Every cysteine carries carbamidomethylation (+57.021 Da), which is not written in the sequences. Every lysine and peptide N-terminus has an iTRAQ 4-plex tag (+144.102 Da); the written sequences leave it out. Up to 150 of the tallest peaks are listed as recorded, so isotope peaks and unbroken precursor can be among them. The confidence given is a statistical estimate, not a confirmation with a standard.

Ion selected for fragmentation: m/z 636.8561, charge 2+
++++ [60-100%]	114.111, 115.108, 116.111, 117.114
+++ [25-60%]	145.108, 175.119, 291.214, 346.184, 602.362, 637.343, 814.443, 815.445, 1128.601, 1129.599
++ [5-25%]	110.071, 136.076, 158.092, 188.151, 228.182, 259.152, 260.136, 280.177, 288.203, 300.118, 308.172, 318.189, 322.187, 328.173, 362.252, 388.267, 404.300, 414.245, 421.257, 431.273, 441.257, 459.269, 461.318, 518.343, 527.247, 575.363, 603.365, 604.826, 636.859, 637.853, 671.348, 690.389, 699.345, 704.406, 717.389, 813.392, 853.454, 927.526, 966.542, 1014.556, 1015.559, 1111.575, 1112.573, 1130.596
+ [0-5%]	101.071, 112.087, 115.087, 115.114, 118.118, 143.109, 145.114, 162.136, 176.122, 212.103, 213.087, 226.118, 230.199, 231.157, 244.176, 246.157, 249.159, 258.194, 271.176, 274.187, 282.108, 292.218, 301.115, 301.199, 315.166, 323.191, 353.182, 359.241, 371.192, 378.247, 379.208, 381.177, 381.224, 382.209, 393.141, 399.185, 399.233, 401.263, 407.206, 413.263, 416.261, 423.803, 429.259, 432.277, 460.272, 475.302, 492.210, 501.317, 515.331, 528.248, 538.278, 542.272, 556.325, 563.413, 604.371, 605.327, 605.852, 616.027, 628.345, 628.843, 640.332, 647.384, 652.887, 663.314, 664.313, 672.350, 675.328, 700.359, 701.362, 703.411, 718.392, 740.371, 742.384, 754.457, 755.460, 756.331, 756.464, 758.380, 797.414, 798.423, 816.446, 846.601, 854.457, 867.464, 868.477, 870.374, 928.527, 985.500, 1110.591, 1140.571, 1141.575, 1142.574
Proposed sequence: NSLPDSVQIR (secure, 99%)
PTMs: only the fixed ones
Molecular formula: C51[13C]3H93N16[15N]O18
Precursor error: +1.6 ppm
Share of listed intensity explained: 60%
Cleavages seen: 9 of 9
Source protein: Eukaryotic translation initiation factor 6 (Eif6, O55135)
Position in protein: 86-95
Neutral mass: 1271.698 Da
Residues whose order the peaks leave open: none
Assignments:
ion	m/z
immonium Q	101.07
immonium R-NH3	112.09
reporter	114.11
reporter	115.11
reporter	115.11
reporter	116.11
reporter	117.11
reporter iso1	118.12
whole tag	145.11
y1-NH3	158.09
y1	175.12
y1 iso1	176.12
a1	231.16
b1	259.15
y2-NH3	271.18
internal PDS-H2O	282.11
y2	288.20
internal PDS	300.12
internal SVQ	315.17
a2	318.19
b2-H2O	328.17
b2	346.18
internal PDSV	399.19
y3-NH3	399.23
y3	416.26
a3	431.27
a3 iso1	432.28
b3-H2O	441.26
b3	459.27
b3 iso1	460.27
y4	515.33
internal PDSVQ	527.25
internal PDSVQ iso1	528.25
b4	556.33
y5	602.36
y5 iso1	603.37
y5 iso2	604.37
p-NH3 2+	628.35
p-NH3 2+ iso1	628.84
p 2+	636.86
internal PDSVQI	640.33
b5	671.35
b5 iso1	672.35
y6-NH3	700.36
y6-NH3 iso1	701.36
y6	717.39
y6 iso1	718.39
b6-H2O	740.37
b6	758.38
y7-NH3	797.41
y7-NH3 iso1	798.42
y7	814.44
y7 iso1	815.45
y7 iso2	816.45
y8	927.53
y8 iso1	928.53
b8	985.50
y9	1014.56
y9 iso1	1015.56

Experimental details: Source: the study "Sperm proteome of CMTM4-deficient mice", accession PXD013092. Sample from Mus musculus. Recorded for this sample: material: sperm; itraq mix: Cmtm4 knockout and wild type. Protease for the digest: trypsin. MS/MS acquired on Q Exactive.